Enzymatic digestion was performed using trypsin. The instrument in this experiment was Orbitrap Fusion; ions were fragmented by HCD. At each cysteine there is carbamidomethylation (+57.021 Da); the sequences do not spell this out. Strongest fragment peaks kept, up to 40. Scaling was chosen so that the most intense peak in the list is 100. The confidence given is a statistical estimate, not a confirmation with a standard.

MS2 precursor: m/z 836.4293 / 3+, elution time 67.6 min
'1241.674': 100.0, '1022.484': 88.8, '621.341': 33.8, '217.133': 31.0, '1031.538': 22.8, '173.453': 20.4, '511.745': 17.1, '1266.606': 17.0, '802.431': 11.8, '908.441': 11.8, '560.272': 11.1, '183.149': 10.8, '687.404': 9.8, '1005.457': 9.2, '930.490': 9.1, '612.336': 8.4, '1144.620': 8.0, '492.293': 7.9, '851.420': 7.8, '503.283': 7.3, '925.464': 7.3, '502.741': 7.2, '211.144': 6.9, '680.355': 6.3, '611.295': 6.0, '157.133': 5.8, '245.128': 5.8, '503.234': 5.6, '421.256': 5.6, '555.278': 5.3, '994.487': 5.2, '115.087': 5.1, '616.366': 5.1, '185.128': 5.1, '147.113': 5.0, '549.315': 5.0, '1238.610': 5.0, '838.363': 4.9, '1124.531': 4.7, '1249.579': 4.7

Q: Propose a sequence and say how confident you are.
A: AIVHAGMGNGNPFPLTQDALADAVK
Conf.: 0.99

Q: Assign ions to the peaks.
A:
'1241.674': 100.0 y(12), '1022.484': 88.8 b(11), '621.341': 33.8 y(12)++, '217.133': 31.0 internal PF-CO, '1031.538': 22.8 y(10), '173.453': 20.4 n/a, '511.745': 17.1 b(11)++, '1266.606': 17.0 b(13), '802.431': 11.8 y(8), '908.441': 11.8 b(10), '560.272': 11.1 b(12)++, '183.149': 10.8 internal PL-CO, '687.404': 9.8 y(7), '1005.457': 9.2 b(11)-NH3, '930.490': 9.1 y(9), '612.336': 8.4 y(12)-H2O++, '1144.620': 8.0 y(11), '492.293': 7.9 b(5), '851.420': 7.8 b(9), '503.283': 7.3 y(5), '925.464': 7.3 n/a, '502.741': 7.2 b(11)-H2O++, '211.144': 6.9 internal PL, '680.355': 6.3 b(7), '611.295': 6.0 n/a, '157.133': 5.8 a(2), '245.128': 5.8 internal PF, '503.234': 5.6 b(11)-NH3++, '421.256': 5.6 b(4), '555.278': 5.3 internal PLTQD, '994.487': 5.2 b(20)-NH3++, '115.087': 5.1 n/a, '616.366': 5.1 y(6), '185.128': 5.1 b(2), '147.113': 5.0 y(1), '549.315': 5.0 b(6), '1238.610': 5.0 a(13), '838.363': 4.9 n/a, '1124.531': 4.7 n/a, '1249.579': 4.7 b(13)-NH3

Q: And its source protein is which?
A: L-asparagine amidohydrolase (ansA, A0AA86AQI4, Sulfurospirillum multivorans), residues 260 to 284.

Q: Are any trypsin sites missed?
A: Count: 0.

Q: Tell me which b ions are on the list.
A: b2, b4, b5, b6, b7, b9, b10, b11, b12 and b13.